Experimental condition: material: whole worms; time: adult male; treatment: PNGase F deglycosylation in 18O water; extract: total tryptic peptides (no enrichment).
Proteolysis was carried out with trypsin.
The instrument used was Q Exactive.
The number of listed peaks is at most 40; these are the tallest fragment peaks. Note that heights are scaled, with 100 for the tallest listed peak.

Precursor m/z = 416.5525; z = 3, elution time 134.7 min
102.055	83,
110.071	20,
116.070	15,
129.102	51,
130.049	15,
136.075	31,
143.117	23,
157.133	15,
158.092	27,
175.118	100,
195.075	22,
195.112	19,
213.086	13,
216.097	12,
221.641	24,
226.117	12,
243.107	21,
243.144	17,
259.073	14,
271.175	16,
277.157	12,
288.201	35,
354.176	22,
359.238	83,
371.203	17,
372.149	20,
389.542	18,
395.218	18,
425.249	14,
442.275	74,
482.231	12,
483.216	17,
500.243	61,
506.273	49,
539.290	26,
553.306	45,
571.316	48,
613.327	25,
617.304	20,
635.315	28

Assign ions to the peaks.
102.055,E immonium
158.092,y1-17
175.118,y1
226.117,b2-17
243.107,int(NQ)
243.144,b2
271.175,y2-17
288.201,y2
354.176,b3-17
359.238,y3
371.203,b3
372.149,int(NQE)
395.218,parent-64(3+)
442.275,y4-64
482.231,b4-18
483.216,b4-17
500.243,b4
506.273,y4
571.316,y5-64
613.327,b5
617.304,y5-18
635.315,y5

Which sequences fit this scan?
KNQELEM(+15.99)ALR, 99%

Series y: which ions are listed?
y1, y2, y3, y4 and y5.

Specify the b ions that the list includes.
b2, b3, b4 and b5.